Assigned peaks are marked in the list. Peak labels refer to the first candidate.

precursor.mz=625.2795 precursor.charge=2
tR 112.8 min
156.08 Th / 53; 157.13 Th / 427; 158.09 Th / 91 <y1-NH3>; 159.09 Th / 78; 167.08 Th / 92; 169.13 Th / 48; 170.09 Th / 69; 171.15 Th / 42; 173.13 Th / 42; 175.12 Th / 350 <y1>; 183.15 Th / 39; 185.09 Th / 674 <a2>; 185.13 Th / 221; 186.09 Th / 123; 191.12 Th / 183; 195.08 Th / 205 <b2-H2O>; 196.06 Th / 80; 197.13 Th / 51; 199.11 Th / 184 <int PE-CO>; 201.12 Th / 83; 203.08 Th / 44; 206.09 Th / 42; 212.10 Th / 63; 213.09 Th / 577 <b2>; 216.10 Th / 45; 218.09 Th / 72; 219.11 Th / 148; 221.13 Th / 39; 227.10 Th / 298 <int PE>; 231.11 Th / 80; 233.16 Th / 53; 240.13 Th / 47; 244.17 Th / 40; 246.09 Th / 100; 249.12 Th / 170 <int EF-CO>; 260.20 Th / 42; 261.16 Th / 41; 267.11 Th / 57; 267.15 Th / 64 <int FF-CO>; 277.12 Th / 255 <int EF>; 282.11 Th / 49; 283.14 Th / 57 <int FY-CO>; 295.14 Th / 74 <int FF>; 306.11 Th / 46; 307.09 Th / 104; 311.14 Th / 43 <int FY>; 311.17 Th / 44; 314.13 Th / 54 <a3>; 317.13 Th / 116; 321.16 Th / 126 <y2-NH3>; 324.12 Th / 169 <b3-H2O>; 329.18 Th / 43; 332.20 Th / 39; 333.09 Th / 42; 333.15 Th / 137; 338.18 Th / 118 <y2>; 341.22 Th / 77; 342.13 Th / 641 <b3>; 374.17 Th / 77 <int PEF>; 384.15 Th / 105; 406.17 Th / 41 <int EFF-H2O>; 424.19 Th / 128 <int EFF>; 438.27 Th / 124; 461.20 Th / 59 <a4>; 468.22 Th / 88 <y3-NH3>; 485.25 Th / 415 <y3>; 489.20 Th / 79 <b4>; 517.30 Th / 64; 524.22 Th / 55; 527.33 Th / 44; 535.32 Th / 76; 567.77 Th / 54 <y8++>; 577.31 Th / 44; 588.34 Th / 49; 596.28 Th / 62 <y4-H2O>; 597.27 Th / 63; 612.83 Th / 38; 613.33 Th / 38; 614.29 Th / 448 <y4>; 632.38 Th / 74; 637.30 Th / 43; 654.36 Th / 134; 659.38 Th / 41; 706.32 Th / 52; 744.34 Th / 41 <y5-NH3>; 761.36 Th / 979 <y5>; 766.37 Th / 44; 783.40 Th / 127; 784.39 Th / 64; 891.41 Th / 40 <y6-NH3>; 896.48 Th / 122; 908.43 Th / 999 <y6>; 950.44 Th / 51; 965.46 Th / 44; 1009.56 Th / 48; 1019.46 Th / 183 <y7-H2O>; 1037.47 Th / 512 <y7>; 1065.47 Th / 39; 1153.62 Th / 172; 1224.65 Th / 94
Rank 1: DPEFFEFYR 99%
Modifications: none; Calculated monoisotopic mass: 1248.5451 Da; Backbone bonds with an ion: 8 of 8; Protein match: Protein HflC (hflC, Q5LTT2); Species: Ruegeria pomeroyi; Order not shown by the fragments: none
Another precursor seems to contribute: ALFANMAGSLIEHEQIK (3+, m/z 624.66): 185.13 = b2 | 260.20 = y2 | 332.20 = b3 | 517.30 = y4 | 654.36 = y5 | 783.40 = y6 | 896.48 = y7 | 1009.56 = y8 | 1153.62 = y10 | 1224.65 = y11

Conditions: Organisms in this study: Alteromonas macleodii and Ruegeria pomeroyi DSS-3. Sample details: strain: DSS-3; material: cells; medium: acetate. Proteolytic enzyme: trypsin. Instrument for these spectra: Orbitrap Fusion.